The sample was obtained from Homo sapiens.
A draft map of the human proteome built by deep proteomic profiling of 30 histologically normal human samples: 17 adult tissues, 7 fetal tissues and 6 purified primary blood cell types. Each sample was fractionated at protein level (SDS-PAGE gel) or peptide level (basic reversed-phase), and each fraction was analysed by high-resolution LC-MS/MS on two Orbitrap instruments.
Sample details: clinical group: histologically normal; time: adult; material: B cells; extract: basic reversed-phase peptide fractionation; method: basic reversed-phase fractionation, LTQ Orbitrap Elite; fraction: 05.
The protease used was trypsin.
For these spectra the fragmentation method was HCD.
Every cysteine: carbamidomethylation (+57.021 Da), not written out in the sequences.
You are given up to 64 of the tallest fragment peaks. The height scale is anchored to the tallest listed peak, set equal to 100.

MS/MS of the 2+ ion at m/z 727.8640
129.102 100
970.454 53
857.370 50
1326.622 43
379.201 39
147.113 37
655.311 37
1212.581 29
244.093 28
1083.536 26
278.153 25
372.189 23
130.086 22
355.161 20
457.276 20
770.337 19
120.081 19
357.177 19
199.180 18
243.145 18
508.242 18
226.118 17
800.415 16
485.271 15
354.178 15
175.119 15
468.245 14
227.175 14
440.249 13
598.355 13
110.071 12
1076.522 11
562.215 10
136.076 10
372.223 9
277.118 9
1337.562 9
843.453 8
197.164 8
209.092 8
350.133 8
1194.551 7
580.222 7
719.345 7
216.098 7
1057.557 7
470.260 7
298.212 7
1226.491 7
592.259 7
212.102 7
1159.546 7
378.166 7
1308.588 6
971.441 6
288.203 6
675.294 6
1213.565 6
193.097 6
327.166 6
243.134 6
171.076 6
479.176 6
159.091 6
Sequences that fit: {"KNEILSDFETMK": "99%"}
Mods: none
Monoisotopic mass: 1453.7123 Da
Mass error: +0.8 ppm
Matched intensity: 80%
Protein match: E3 ubiquitin-protein ligase TRIM13 (TRIM13, O60858)
Protein's organism: Homo sapiens
Residues the ladder does not order: none
Annotation:
- 129.102: y1-18
- 970.454: y8
- 857.370: y7
- 1326.622: y11
- 379.201: y3
- 147.113: y1
- 655.311: y5
- 1212.581: y10
- 244.093: int. NE
- 1083.536: y9
- 278.153: y2
- 372.189: b3
- 130.086: y1-17
- 355.161: b3-17
- 457.276: a4
- 770.337: y6
- 120.081: immonium F
- 357.177: int. NEI
- 199.180: int. IL-28
- 243.145: b2
- 508.242: y4
- 226.118: b2-17
- 800.415: b7
- 485.271: b4
- 354.178: b3-18
- 468.245: b4-17
- 227.175: int. IL
- 598.355: b5
- 1076.522: b9
- 277.118: int. FE
- 350.133: int. SDF
- 719.345: precursor-17^2
- 216.098: int. NE-28
- 470.260: int. NEIL
- 378.166: int. FET
- 243.134: int. EI
- 479.176: int. SDFE